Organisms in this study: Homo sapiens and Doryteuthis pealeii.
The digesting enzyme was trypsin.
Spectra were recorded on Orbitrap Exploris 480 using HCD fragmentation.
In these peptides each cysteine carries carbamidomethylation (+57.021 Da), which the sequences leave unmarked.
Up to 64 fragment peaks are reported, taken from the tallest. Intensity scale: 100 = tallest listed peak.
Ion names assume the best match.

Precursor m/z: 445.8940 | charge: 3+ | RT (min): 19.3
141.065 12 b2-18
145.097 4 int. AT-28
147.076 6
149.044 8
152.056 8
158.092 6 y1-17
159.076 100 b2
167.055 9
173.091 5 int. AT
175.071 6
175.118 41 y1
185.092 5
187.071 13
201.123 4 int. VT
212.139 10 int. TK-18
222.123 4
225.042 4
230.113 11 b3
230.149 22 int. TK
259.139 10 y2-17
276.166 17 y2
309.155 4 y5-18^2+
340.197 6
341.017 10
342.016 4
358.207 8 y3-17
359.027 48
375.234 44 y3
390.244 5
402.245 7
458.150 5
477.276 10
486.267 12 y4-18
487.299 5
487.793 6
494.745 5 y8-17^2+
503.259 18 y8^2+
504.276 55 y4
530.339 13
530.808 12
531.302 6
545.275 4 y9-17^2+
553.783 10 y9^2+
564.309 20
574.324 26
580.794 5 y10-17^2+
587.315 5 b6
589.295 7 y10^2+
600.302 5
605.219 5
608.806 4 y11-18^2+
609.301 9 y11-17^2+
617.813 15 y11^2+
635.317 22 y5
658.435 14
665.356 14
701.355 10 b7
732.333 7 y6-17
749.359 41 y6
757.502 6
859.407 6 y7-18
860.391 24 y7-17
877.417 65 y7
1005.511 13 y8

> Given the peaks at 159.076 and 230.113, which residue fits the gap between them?
Observed 71.037, residue mass 71.037, matched to alanine (A).

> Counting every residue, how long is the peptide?
Peptide length = 12 residues.

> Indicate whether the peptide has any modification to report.
No, there is none to report.

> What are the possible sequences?
TGATKQNMEVTR
Posterior probability: 99%

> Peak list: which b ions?
b2, b3, b6 and b7.

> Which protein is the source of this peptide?
60 kDa neurofilament protein (Q01240, Doryteuthis pealeii), residues 338 to 349; it is shared, with other genes numbering 2.